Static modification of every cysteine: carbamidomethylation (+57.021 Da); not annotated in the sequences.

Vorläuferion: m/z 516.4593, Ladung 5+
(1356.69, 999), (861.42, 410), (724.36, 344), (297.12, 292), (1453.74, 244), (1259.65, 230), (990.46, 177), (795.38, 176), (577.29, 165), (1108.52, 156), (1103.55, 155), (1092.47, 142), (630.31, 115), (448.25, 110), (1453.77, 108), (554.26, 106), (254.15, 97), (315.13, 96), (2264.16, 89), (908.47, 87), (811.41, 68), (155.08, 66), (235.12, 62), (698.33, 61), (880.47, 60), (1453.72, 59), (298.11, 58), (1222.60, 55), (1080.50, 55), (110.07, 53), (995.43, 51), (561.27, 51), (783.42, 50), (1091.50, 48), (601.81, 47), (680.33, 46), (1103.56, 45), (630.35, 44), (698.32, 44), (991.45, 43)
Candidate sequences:
1. QADPHGKYDLPPGVLEHFETATR 0.99
Modifications: none; Theoretical neutral mass: 2577.2612 Da; Precursor error: -0.4 ppm; Backbone bonds with an ion: 10 of 22; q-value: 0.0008; Order not fixed by the main ion series: Q1-D3, P4-L10, F18-E19, T20-R23
Fragment annotation: 448.25 = y4; 724.36 = y6; 861.42 = y7; 990.46 = y8; 1103.55 = y9; 601.81 = y10²⁺; 1259.65 = y11; 1356.69 = y12; 1453.74 = y13; 2264.16 = y20; 315.13 = b3; 297.12 = b3-H2O; 298.11 = b3-NH3; 995.43 = b9-NH3; 1108.52 = b10-NH3; 554.26 = b10-H2O²⁺; 155.08 = PG internal; 698.33 = PHGKYD internal; 110.07 = imm(H)

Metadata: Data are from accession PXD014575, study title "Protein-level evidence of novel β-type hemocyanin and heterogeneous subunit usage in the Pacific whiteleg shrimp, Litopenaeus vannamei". Source species: Penaeus vannamei. The study asks whether hemocyanin isoforms predicted from the genome of the Pacific whiteleg shrimp, including a β-type subunit, are present as proteins, and how they are arranged in hexamer and dodecamer oligomers. Hemocyanin oligomer fractions from shrimp hemolymph were separated by size-exclusion HPLC, and each fraction was analysed by LC-MS/MS to identify its subunit isoforms. Proteins were cut into peptides with trypsin. The peptides were measured on TripleTOF 5600.